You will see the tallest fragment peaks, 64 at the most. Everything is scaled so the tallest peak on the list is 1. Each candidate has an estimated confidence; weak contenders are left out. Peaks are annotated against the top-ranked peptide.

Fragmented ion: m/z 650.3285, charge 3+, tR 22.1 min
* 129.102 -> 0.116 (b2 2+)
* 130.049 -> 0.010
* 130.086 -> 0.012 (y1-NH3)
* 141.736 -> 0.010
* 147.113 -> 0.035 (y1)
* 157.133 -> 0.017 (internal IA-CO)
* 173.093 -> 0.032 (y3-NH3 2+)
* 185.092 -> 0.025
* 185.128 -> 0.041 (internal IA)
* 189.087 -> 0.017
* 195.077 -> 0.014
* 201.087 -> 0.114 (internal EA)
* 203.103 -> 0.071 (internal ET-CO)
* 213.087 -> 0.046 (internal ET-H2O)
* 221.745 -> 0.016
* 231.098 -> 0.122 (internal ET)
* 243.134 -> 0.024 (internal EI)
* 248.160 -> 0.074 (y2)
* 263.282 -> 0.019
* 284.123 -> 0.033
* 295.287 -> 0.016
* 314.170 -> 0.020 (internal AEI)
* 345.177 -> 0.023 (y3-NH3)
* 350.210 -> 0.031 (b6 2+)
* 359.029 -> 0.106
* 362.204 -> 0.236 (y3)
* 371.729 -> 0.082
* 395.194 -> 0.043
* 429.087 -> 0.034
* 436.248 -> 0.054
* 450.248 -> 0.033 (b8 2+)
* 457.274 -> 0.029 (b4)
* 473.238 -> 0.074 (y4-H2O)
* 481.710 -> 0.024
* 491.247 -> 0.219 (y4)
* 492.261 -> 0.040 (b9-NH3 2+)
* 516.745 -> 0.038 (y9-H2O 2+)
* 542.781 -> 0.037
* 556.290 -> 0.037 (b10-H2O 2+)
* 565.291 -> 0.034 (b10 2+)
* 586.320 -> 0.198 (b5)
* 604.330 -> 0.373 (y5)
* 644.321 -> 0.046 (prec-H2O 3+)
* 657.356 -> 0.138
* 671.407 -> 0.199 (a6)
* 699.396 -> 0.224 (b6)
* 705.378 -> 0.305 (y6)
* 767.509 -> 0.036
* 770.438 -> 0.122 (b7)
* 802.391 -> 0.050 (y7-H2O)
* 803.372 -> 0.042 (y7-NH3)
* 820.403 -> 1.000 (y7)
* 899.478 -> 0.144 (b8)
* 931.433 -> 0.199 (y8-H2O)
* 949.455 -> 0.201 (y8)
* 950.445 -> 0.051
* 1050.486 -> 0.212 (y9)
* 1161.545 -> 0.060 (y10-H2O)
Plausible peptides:
- KKEAEIAETEN(deam)TLENTK, probability 0.99
Mods: deamidation on N11
Elemental formula: C81H137N21O34
Monoisotopic mass: 1947.9637 Da
Error: -0.0 ppm
Taxon: Plasmodium falciparum
Neutral mass: 1947.964 Da
Order taken from the database: E3-A4

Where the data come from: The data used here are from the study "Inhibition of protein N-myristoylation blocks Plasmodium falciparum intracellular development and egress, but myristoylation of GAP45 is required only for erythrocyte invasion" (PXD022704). The sample is from Plasmodium falciparum 3D7. Sample details: strain: 3D7; material: schizont-stage parasites (saponin-lysed infected erythrocytes); treatment: vehicle (DMSO); time: 11 hours labelling, 34 to 45 hours post-invasion; medium: RPMI 1640 with Albumax II; extract: YnMyr-labelled proteins, neutravidin enriched. The proteins underwent trypsin digestion. Acquisition was done on Q Exactive.